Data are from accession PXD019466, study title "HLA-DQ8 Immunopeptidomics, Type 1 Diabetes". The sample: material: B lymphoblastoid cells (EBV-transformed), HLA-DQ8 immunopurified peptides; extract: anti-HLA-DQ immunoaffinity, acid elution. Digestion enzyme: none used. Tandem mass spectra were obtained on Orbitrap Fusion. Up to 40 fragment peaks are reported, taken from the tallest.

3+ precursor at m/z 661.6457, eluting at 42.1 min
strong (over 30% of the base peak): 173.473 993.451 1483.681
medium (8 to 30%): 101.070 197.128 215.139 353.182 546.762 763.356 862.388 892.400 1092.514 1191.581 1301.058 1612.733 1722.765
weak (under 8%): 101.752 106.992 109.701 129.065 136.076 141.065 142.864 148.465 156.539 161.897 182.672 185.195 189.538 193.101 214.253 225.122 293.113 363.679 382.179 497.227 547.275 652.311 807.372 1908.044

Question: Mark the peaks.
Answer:
547.275	y4
763.356	y6 +SE
382.179	y6²⁺
892.400	y7 +E
993.451	y8 +T
497.227	y8²⁺
1092.514	y9 +V
546.762	y9²⁺
1191.581	y10 +V
1483.681	y12 +YE
1612.733	y13 +E
652.311	y11-NH3²⁺
1722.765	y14-H2O
862.388	y14-NH3²⁺
225.122	b2-H2O
353.182	b3-H2O
215.139	a2
293.113	internal EY
101.070	imm Q
136.076	imm Y

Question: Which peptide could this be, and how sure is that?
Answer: ELQEYEVVTESEKRDE (prob. 99%)

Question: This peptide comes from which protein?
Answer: Synapse-associated protein 1 (SYAP1, Q96A49), residues 323 to 338.

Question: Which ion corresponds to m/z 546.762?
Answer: mz=546.762; ion=y9²⁺; description=the last 9 residues (VTESEKRDE), charge 2+

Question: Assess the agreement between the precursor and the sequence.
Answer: Expected m/z 661.6445; deviation +1.8 ppm.